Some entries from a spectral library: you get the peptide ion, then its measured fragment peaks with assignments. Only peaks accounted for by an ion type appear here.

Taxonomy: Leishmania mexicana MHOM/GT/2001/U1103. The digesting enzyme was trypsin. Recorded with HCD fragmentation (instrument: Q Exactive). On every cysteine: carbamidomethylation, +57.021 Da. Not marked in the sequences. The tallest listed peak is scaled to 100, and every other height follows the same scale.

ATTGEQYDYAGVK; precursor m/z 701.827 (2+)
246.181	30	y2
256.129	16	b3-H2O
270.108	41	internal TGE-H2O
288.119	94	internal TGE
292.130	17	internal YAG
303.203	86	y3
315.130	33	internal GEQ
350.135	15	internal DYA
374.241	99	y4
407.156	49	internal QYD
416.178	12	internal TGEQ
537.301	100	y5
652.329	79	y6
815.388	74	y7
926.422	52	y8-NH3
943.454	35	y8
944.458	37	y8 isotope
1129.510	37	y10
1230.568	11	y11
Estimated probability: 99%

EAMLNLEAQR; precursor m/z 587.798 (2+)
183.077	19	b2-H2O
200.103	10	internal AQ
200.139	8	internal LN-CO
201.087	54	b2
215.139	14	internal LE-CO
217.136	18	internal ML-CO
228.134	18	internal LN
243.133	7	internal LE
245.131	7	internal ML
286.150	13	y2-NH3
303.177	7	y2
314.117	15	b3-H2O
332.128	9	b3
357.184	13	y3-NH3
359.172	8	internal MLN
374.215	55	y3
503.255	38	y4
616.340	46	y5
713.356	28	y6-NH3
730.384	100	y6
826.436	9	y7-NH3
843.469	58	y7
974.511	30	y8
Estimated probability: 99%